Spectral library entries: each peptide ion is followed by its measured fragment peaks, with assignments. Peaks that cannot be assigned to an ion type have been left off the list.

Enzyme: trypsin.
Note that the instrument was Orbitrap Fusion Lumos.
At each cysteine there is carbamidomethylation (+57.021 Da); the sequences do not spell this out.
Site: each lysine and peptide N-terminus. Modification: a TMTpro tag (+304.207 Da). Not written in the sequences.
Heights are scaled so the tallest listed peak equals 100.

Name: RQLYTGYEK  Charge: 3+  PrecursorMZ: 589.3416
{136.08, 62} = imm. Y
{305.21, 37} = cleaved tag
{433.26, 27} = b4^2
{451.32, 100} = y1
{512.30, 36} = b6^2
{572.35, 53} = b2-17
{580.36, 84} = y2
{658.35, 56} = b8^2
{685.43, 71} = b3-17
{743.42, 24} = y3
{800.45, 58} = y4
{901.50, 41} = y5
{1023.59, 24} = b6
{1287.69, 29} = y8-18
{1315.70, 45} = b8
Confidence: 99%

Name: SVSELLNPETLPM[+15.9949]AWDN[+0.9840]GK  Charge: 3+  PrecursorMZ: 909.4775
{305.21, 21} = cleaved tag
{310.14, 57} = int(PET-18)
{328.15, 19} = int(PET)
{451.32, 100} = y1
{508.34, 50} = y2
{620.31, 28} = y8^2
{623.36, 27} = y3
{707.39, 43} = b4
{738.40, 25} = y4
{792.48, 17} = a5
{820.47, 70} = b5
{907.45, 17} = y5-17
{933.55, 47} = b6
{995.52, 19} = y6
{1047.60, 58} = b7
{1175.60, 40} = y8-64
{1239.61, 28} = y8
Confidence: 90%